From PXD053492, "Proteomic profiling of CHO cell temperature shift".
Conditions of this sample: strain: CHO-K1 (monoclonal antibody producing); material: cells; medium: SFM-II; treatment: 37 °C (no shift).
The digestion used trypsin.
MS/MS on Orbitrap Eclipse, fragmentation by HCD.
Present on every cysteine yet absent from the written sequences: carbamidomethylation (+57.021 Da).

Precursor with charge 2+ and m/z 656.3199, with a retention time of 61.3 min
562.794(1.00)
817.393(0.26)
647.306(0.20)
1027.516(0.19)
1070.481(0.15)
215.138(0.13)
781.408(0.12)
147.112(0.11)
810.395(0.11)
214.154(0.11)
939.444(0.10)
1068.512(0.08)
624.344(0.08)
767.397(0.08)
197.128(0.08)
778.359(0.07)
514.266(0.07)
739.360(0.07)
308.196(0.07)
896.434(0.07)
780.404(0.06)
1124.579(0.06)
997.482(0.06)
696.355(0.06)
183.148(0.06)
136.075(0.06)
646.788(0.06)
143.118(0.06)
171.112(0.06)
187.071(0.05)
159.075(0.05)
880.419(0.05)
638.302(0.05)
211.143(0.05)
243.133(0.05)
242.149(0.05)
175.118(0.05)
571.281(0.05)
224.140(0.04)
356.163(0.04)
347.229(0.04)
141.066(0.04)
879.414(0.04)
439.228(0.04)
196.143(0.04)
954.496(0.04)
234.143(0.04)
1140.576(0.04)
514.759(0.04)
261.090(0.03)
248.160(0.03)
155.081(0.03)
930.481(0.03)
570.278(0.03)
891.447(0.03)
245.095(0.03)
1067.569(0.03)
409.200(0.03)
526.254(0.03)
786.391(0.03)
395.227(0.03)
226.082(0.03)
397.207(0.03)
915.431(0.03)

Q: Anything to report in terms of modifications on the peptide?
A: None to report.

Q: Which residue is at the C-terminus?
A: Lysine, i.e. K.

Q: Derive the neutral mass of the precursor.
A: M = (m/z − 1.00728) × 2 = 1310.625 Da.

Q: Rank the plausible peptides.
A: QLMEATNEFTK
Posterior probability: 0.90

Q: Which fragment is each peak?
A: 147.112 = y1, 214.154 = a2, 224.140 = b2-18, 242.149 = b2, 248.160 = y2, 356.163 = b3-17, 395.227 = y3, 647.306 = parent-18^2, 739.360 = y6, 810.395 = y7, 939.444 = y8, 1070.481 = y9

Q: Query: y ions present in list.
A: y1, y2, y3, y6, y7, y8 and y9.